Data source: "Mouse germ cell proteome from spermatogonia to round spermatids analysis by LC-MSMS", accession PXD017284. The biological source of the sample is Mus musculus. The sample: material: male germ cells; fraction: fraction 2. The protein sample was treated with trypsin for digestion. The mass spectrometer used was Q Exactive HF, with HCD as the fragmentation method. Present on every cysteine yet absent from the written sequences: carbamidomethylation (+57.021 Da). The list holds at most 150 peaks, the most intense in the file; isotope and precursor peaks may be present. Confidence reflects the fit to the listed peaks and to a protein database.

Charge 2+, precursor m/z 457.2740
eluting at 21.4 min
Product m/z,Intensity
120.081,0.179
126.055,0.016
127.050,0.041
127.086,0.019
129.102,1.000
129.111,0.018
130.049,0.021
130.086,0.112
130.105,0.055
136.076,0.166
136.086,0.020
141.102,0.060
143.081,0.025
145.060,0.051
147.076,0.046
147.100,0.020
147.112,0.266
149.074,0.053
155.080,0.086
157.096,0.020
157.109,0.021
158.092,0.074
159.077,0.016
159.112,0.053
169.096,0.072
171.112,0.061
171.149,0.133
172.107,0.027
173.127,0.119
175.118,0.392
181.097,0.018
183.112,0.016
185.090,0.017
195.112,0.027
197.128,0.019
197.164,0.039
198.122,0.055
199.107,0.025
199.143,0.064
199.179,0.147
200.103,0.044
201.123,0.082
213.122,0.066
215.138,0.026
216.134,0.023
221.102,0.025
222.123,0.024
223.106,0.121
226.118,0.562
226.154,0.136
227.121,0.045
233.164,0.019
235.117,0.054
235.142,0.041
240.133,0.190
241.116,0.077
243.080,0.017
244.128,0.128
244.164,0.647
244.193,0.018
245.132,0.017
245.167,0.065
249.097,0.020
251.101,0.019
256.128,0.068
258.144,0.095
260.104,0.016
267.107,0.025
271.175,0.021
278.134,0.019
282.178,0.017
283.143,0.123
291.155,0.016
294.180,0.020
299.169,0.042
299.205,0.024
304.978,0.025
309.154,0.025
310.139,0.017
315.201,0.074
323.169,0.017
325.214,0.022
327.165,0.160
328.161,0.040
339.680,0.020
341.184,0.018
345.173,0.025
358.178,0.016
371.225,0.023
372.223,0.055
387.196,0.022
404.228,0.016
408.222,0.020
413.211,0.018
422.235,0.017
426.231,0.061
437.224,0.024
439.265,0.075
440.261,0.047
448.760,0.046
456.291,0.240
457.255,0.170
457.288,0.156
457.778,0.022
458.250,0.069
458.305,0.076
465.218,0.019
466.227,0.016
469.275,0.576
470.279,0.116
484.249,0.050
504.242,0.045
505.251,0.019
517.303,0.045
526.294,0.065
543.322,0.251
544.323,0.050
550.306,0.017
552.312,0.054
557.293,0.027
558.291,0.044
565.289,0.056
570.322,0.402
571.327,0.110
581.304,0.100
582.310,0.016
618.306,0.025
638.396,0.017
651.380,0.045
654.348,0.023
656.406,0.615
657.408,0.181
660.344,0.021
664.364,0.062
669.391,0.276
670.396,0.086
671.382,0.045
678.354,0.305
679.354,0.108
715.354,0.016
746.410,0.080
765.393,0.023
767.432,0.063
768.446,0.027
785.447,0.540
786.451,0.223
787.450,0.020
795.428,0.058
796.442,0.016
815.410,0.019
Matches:
1. KELSPALR: 99%
Modifications: none
Elemental formula: C40H72N12O12
Calculated monoisotopic mass: 912.5393 Da
Precursor error: -6.4 ppm
Explained intensity: 24%
Cleavages seen: 4 of 7
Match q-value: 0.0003
From protein: Midasin (Mdn1, A2ANY6)
Protein positions: 1525-1532
Neutral mass: 912.533 Da
Assigned peaks:
ion	m/z
imm R	129.111
y1-H2O	157.109
y1-NH3	158.092
y1	175.118
b2-H2O	240.133
b2-NH3	241.116
internal SPA	256.128
b2	258.144
y2-NH3	271.175
internal PAL	282.178
b3	371.225
y4-NH3	439.265
p-NH3++	448.760
y5-NH3	526.294
y5	543.322
y5 13C	544.323
y6-H2O	638.396
y6	656.406
y6 13C	657.408
y7-H2O	767.432
y7	785.447
y7 13C	786.451
y7 13C2	787.450
Probable second peptide in the scan: GSVVTPGAPK (2+), giving b2 145.060, y1 147.112, b3 244.128, y2 244.164, y3 315.201, y4 372.223, y5 469.275, y6 570.322, y7 669.391